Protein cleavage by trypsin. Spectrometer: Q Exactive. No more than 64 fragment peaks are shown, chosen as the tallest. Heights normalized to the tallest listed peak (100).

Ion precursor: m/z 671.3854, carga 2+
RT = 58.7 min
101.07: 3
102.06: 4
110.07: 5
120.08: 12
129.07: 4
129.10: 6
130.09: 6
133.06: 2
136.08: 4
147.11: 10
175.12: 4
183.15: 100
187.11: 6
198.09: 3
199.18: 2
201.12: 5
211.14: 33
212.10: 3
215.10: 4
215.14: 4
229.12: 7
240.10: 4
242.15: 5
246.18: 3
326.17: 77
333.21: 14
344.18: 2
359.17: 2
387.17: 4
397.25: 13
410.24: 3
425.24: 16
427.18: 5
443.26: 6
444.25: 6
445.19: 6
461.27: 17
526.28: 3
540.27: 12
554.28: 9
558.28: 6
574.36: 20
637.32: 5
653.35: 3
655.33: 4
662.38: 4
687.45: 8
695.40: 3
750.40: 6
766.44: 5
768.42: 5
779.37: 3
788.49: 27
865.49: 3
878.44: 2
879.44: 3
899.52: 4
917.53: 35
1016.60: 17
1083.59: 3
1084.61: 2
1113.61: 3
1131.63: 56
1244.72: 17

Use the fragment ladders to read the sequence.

The uncharged mass of the precursor at m/z 671.3854 (2+) is 1340.756 Da.

y ladder as read from the C-terminus, with water plus a proton (19.018) as the base:
y1 147.11: +128.09 = K
y2 246.18: +99.07 = V
y3 333.21: +87.03 = S
y4 461.27: +128.06 = Q
y5 574.36: +113.09 = L/I
y6 687.45: +113.09 = L/I
y7 788.49: +101.04 = T
y8 917.53: +129.04 = E
y9 1016.60: +99.07 = V
y10 1131.63: +115.03 = D
y11 1244.72: +113.09 = L/I
Subtracting the last y ion from MH+: 97.04 = P

Starting from a proton (1.007), the b series reads from the N-terminus:
b2 211.14: +210.13 = a mass that would fit L/I + P
b3 326.17: +115.03 = D
b4 425.24: +99.07 = V
b5 554.28: +129.04 = E
b6 655.33: +101.05 = T
b7 768.42: +113.09 = L/I

The sequence assigned to this spectrum is PLDVETIIQSVK, and its computed mass is 1340.755 Da. Caveat: nothing in these steps tells L from I.

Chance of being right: 99%
Interpreted peaks: 101.07 [Q immonium], 102.06 [E immonium], 129.10 [y1-H2O], 130.09 [y1-NH3], 147.11 [y1], 183.15 [a2], 187.11 [int. SV], 201.12 [int. LD-CO], 211.14 [b2], 215.10 [int. DV], 215.14 [int. TI], 229.12 [int. LD], 242.15 [int. IQ], 246.18 [y2], 326.17 [b3], 333.21 [y3], 344.18 [int. ETI], 397.25 [a4], 425.24 [b4], 443.26 [y4-H2O], 444.25 [y4-NH3], 445.19 [int. DVET], 461.27 [y4], 554.28 [b5], 574.36 [y5], 637.32 [b6-H2O], 655.33 [b6], 662.38 [prec-H2O(2+)], 687.45 [y6], 750.40 [b7-H2O], 768.42 [b7], 788.49 [y7], 899.52 [y8-H2O], 917.53 [y8], 1016.60 [y9], 1113.61 [y10-H2O], 1131.63 [y10], 1244.72 [y11]